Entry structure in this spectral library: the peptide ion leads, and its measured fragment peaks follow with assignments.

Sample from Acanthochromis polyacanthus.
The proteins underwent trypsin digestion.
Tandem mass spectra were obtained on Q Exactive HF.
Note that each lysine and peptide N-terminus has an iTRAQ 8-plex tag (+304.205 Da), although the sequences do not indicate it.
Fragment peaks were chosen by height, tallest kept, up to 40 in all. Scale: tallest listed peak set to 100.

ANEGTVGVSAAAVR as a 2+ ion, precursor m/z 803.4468
[
'139.087' '20'
'141.103' '24'
'143.100' '38'
'145.110' '33'
'147.108' '30'
'149.117' '21'
'159.104' '19'
'160.088' '48'
'161.111' '20'
'162.095' '20'
'163.098' '57'
'165.117' '16'
'166.102' '29'
'175.119' '85' [y1]
'201.183' '89'
'203.184' '14'
'205.191' '28'
'219.194' '52'
'223.201' '15'
'305.211' '29' [cleaved tag]
'348.252' '12' [a1]
'376.248' '85' [b1]
'490.290' '30' [b2]
'574.330' '13' [y6]
'591.338' '12' [a3]
'619.337' '25' [b3]
'646.387' '50'
'658.349' '12' [b4-H2O]
'730.422' '32' [y8]
'777.400' '12' [b5]
'829.488' '20' [y9]
'933.482' '13' [b7]
'987.556' '45' [y11]
'1116.597' '22' [y12]
'1201.599' '13'
'1230.648' '56' [y13]
'1301.680' '100'
'1387.696' '20'
'1461.781' '20'
'1465.786' '12'
]
ID confidence: 0.99

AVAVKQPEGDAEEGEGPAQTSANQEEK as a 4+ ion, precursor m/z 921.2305
[
'101.071' '20' [Imm-Q]
'127.087' '16' [int GP-CO]
'138.054' '16'
'139.087' '34'
'141.102' '22' [int PA-CO]
'143.100' '41'
'145.109' '38'
'149.116' '31'
'155.081' '30' [int GP]
'161.110' '17'
'169.096' '22' [int PA]
'186.123' '14'
'201.183' '94'
'205.190' '57'
'212.103' '10' [int QT-H2O]
'219.193' '100'
'223.201' '69'
'226.118' '22' [int QP]
'230.113' '15' [int QT]
'243.110' '14'
'243.145' '15'
'297.155' '53' [int PAQ]
'305.211' '36' [cleaved tag]
'354.176' '31' [int GPAQ]
'376.248' '59' [b1]
'451.314' '82' [y1]
'475.315' '48' [b2]
'546.353' '43' [b3]
'562.345' '15' [y2-H2O]
'580.359' '77' [y2]
'645.418' '27' [b4]
'709.401' '62' [y3]
'837.458' '24' [y4]
'951.494' '51' [y5]
'1022.543' '40' [y6]
'1060.551' '16'
'1088.554' '18' [b16²⁺]
'1109.577' '41' [y7]
'1205.771' '26' [b6]
'1210.618' '47' [y8]
]
ID confidence: 0.99

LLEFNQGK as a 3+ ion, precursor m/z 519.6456
[
'101.071' '8' [Imm-Q]
'102.055' '17' [Imm-E]
'139.086' '18'
'141.093' '10'
'141.102' '12'
'143.100' '34'
'145.110' '28'
'147.108' '21'
'149.045' '11'
'149.116' '18'
'153.109' '12'
'157.096' '8'
'160.087' '14'
'161.111' '17'
'163.098' '12'
'165.117' '9'
'166.101' '11'
'167.055' '28'
'175.119' '13'
'201.183' '65'
'203.184' '15'
'205.190' '26'
'219.193' '49'
'221.194' '12'
'223.201' '18'
'262.118' '10'
'288.202' '9'
'299.062' '78'
'305.210' '37' [cleaved tag]
'344.976' '18'
'359.028' '9'
'390.299' '11' [a1]
'397.340' '18'
'418.294' '100' [b1]
'451.316' '50' [y1]
'508.337' '49' [y2]
'531.378' '40' [b2]
'619.373' '13' [y3-NH3]
'660.420' '57' [b3]
'807.489' '10' [b4]
]
ID confidence: 0.99